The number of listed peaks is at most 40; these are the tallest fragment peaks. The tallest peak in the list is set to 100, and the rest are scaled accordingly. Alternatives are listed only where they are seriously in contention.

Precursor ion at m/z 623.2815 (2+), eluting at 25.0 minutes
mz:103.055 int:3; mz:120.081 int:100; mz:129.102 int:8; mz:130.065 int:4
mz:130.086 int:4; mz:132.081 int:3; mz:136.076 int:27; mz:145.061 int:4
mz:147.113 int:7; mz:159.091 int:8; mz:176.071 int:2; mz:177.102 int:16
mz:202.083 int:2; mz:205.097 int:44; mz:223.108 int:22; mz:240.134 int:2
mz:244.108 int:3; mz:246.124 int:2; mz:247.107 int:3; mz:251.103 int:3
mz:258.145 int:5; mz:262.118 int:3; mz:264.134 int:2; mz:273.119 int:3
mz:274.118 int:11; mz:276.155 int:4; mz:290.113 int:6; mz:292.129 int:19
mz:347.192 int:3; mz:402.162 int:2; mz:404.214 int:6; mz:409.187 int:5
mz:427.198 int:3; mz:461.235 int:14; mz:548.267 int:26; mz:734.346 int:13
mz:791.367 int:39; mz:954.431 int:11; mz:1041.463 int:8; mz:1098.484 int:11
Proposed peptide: FGSYGWSGGAEK (0.99)
Modifications: none
Chemical formula: C57H76N14O18
Cleavages seen: 11 of 11
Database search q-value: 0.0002
Observed mass: 1244.548 Da
Residues the ladder does not order: none
Marked peaks:
Imm-F	120.081
y1-H2O+	129.102
y1-NH3+	130.086
Imm-Y	136.076
GS internal	145.061
y1+	147.113
Imm-W	159.091
a2+	177.102
SGG internal	202.083
b2+	205.097
SY-CO internal	223.108
GW internal	244.108
SY internal	251.103
y2-H2O+	258.145
a3+	264.134
SGGA internal	273.119
b3-H2O+	274.118
y2+	276.155
b3+	292.129
y3+	347.192
y4+	404.214
y5+	461.235
y6+	548.267
y7+	734.346
y8+	791.367
y9+	954.431
y10+	1041.463
y11+	1098.484

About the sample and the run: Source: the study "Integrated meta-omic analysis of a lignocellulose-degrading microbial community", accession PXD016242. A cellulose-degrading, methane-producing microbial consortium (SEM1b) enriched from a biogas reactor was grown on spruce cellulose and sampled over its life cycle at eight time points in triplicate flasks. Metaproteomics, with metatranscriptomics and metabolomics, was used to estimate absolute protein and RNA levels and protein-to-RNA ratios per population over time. Sample conditions: organism: SEM1b microbial consortium (Ruminiclostridium thermocellum, Coprothermobacter proteolyticus, Methanothermobacter thermautotrophicus and others); material: cells from culture; medium: spruce cellulose medium; time: 23 h. The peptides result from digestion with trypsin. Precursors were fragmented using HCD; instrument: Q Exactive.